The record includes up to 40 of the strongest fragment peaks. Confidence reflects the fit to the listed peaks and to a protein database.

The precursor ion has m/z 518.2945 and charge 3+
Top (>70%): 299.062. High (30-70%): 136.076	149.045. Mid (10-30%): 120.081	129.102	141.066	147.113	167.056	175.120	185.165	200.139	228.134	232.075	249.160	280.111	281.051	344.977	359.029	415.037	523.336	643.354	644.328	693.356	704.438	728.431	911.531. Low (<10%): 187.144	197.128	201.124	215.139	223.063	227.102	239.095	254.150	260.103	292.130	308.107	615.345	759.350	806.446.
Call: VLADKDPLQVDAIR
Estimated probability: 60%
Runners-up: LSPAC[Carbamidomethyl]IRILGGNPGK (5%)
Another sequence also explains some of the peaks.
Neutral mass: 1551.862 Da
Fragment annotation (best match): y1 (175.120); y8 (911.531); a2 (185.165)

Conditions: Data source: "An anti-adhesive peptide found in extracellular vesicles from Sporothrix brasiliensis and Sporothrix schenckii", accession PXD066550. Origin (species): Sporothrix sp. Protease used: trypsin. The instrument in this experiment was Orbitrap Exploris 480; ions were fragmented by HCD.